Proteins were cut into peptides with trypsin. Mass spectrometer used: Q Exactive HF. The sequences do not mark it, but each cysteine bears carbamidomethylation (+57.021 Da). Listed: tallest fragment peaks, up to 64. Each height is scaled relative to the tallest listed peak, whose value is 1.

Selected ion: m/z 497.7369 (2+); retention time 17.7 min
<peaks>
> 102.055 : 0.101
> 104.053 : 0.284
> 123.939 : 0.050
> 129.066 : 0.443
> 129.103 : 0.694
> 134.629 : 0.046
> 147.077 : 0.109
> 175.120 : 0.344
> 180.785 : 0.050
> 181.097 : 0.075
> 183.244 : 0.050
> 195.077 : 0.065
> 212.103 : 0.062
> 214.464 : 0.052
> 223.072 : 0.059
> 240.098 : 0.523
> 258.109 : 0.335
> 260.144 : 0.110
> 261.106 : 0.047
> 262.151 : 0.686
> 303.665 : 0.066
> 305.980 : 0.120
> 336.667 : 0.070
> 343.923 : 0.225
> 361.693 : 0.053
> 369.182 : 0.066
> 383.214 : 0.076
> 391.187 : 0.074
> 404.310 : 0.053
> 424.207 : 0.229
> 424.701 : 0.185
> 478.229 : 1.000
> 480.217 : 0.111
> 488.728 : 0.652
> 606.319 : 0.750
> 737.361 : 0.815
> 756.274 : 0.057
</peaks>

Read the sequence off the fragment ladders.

From precursor m/z 497.7369 and charge 2+, the neutral mass comes to 993.459 Da.

y ions in order from the C-terminus, measured from water plus a proton (19.018):
y1 175.120: +156.102 = R
y2 262.151: +87.031 = S
y3 391.187: +129.036 = E
y4 478.229: +87.042 = S
y5 606.319: +128.090 = K
y6 737.361: +131.042 = M
From the last y ion to the whole peptide (MH+): 257.11 = a gap, perhaps A + W, or E + Q

Reading, N- to C-terminus: <257.11>MKSESR (unresolved stretches are given as masses).

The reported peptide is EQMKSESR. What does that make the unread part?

- EQ: calculated 257.101, observed 257.11
The peptide's calculated mass is 993.455 Da.

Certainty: 99%
Labelled peaks:
| m/z | ion |
|---|---|
| 102.055 | a1 |
| 104.053 | immonium M |
| 175.120 | y1 |
| 240.098 | b2-H2O |
| 258.109 | b2 |
| 260.144 | internal-MK |
| 262.151 | y2 |
| 303.665 | y5 2+ |
| 369.182 | y6 2+ |
| 391.187 | y3 |
| 424.207 | y7-H2O 2+ |
| 424.701 | y7-NH3 2+ |
| 478.229 | y4 |
| 488.728 | precursor-H2O 2+ |
| 606.319 | y5 |
| 737.361 | y6 |